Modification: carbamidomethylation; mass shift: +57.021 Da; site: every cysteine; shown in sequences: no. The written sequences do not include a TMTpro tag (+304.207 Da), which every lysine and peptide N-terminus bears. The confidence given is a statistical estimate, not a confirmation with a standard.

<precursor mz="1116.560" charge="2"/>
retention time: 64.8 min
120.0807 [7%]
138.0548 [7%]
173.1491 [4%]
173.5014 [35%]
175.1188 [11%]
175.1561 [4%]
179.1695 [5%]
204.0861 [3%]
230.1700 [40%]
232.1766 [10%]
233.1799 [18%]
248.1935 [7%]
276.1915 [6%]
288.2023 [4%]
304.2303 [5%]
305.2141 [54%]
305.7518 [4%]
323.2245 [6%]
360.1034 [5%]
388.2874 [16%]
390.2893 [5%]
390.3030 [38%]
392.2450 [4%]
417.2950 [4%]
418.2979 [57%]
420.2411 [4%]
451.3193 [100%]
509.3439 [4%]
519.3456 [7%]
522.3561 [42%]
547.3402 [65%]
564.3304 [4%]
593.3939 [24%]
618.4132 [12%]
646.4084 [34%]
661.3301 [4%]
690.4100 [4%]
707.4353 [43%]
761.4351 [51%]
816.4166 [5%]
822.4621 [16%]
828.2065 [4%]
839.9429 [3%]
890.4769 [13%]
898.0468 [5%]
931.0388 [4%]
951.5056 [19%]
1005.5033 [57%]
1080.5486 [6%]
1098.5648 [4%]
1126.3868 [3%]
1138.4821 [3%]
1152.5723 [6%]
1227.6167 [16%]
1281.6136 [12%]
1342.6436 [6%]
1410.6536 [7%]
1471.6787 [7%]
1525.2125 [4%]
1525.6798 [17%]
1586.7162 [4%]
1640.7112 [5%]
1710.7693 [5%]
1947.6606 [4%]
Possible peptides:
- LEVDEDFEEDNAAK [99%]
Mods: only the fixed ones | Chemical formula: C84[13C]14H152N18[15N]4O36 | Calculated mass: 2231.1091 Da | Bonds covered: 13 of 13 | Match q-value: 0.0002 | Source protein: RNA helicase (Dhx38, D4A321) | Protein's organism: Rattus norvegicus | Measured neutral mass: 2231.105 Da | Order not shown by the fragments: none
Peak assignments:
* 120.0807 = F immonium
* 305.2141 = cleaved tag
* 360.1034 = int(DED)
* 390.3030 = a1+
* 418.2979 = b1+
* 451.3193 = y1+
* 519.3456 = a2+
* 522.3561 = y2+
* 547.3402 = b2+
* 593.3939 = y3+
* 618.4132 = a3+
* 646.4084 = b3+
* 690.4100 = y4-NH3+
* 707.4353 = y4+
* 761.4351 = b4+
* 822.4621 = y5+
* 890.4769 = b5+
* 951.5056 = y6+
* 1005.5033 = b6+
* 1080.5486 = y7+
* 1152.5723 = b7+
* 1227.6167 = y8+
* 1281.6136 = b8+
* 1342.6436 = y9+
* 1410.6536 = b9+
* 1471.6787 = y10+
* 1525.6798 = b10+
* 1586.7162 = y11+
* 1710.7693 = b12+

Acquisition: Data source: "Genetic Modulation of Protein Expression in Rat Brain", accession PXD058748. Sample organism: Rattus norvegicus. Recorded for this sample: material: whole brain. Proteins were proteolysed with trypsin. Spectra were recorded on Orbitrap Fusion using HCD fragmentation.